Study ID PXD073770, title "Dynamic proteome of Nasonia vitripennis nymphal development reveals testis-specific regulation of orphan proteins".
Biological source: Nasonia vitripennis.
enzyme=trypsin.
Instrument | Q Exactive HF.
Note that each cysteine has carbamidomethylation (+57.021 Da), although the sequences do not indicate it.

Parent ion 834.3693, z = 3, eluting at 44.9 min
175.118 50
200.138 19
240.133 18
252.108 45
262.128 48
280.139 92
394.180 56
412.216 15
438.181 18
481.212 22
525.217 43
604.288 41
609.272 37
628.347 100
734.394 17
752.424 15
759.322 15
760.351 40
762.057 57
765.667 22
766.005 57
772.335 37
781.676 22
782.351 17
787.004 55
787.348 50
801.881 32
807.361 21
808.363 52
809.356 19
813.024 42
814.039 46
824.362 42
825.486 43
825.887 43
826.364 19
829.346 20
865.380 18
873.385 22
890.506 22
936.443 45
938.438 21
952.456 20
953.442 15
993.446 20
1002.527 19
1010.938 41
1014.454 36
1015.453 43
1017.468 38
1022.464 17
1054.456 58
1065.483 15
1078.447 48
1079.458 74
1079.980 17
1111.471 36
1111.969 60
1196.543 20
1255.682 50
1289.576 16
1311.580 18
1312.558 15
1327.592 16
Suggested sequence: AAHNSGAYTM[+15.9949]GLDMEKGEIACMK, 70% or AAHNSGAYTMGLDMEKGEIACM[+15.9949]K, 20%
Taxon: Nasonia vitripennis
Neutral mass: 2500.086 Da
Labelled peaks for the first candidate: 262.128 b3-H2O+; 280.139 b3+; 394.180 b4+; 438.181 y3+; 481.212 b5+; 609.272 b7+; 772.335 b8+; 787.004 y21+++; 808.363 y7+; 865.380 y15++; 873.385 b9+; 1010.938 y18++; 1054.456 y19++; 1111.471 y20++; 1111.969 y20++ isotope; 1196.543 y10+; 1311.580 y11+